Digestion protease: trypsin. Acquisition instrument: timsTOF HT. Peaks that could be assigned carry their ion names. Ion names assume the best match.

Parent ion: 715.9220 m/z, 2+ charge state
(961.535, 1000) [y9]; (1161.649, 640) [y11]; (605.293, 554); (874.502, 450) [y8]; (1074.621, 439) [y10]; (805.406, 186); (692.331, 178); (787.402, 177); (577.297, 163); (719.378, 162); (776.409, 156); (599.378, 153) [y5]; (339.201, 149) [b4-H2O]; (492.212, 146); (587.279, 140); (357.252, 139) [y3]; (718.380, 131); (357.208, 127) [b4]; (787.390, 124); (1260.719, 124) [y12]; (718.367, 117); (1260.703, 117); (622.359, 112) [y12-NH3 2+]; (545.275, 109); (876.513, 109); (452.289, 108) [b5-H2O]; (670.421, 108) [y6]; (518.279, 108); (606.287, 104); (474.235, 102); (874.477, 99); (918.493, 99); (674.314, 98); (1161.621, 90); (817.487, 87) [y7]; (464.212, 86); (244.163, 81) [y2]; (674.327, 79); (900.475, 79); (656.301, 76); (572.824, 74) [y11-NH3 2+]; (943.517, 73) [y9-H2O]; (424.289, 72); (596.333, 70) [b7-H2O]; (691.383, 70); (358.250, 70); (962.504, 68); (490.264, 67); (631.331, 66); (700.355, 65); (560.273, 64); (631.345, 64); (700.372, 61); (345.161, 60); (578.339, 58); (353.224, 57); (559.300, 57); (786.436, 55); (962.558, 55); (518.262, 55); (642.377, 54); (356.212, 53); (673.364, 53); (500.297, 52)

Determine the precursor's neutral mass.
1429.829 Da [(m/z − 1.00728) × 2].

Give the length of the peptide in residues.
Peptide length = 14 residues.

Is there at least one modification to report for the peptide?
None.

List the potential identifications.
AVVSLSGFAEIIPK (0.99)

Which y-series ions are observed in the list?
y2, y3, y5, y6, y7, y8, y9, y10, y11 and y12.

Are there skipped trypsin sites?
None present.

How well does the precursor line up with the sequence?
The calculated m/z equals 715.9163; accordingly, the error equals +7.9 ppm.